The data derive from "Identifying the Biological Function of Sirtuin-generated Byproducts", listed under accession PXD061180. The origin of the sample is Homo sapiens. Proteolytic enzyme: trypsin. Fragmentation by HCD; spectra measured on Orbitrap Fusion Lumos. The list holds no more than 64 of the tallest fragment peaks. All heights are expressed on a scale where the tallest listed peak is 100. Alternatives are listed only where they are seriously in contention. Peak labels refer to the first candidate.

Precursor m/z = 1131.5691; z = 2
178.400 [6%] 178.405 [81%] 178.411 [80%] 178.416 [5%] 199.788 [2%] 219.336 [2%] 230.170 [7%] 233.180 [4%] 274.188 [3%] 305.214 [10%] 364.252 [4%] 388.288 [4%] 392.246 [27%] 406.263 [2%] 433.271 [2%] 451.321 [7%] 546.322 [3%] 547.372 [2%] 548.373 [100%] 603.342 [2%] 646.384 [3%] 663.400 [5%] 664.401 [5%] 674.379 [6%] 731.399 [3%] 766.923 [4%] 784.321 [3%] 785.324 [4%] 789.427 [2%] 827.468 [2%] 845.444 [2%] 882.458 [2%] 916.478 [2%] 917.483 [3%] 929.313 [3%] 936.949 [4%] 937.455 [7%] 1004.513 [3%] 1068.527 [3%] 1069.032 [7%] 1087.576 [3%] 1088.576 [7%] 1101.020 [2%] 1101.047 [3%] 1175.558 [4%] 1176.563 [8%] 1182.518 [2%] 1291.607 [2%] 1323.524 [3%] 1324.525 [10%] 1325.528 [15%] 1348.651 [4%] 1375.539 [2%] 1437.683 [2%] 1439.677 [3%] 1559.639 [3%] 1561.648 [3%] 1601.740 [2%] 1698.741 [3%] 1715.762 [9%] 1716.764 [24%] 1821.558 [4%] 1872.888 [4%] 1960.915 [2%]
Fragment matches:
451.32 → y1
548.37 → y2
663.40 → y3
1087.58 → y7
392.25 → b1
546.32 → b3
603.34 → b4
674.38 → b5
731.40 → b6
845.44 → b8
916.48 → b9
1175.56 → b12
364.25 → a1
646.38 → a5
305.21 → cleaved tag
Best hit: [TMTpro]-SPGGAGGGASGDGGFYDPK[TMTpro] 99%
Formula: C86[13C]14H150N22[15N]4O33
Calculated mass: 2261.1210 Da
Precursor error: +1.2 ppm
Explained intensity: 33%
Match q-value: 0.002
Taxon: Homo sapiens
Measured neutral mass: 2261.124 Da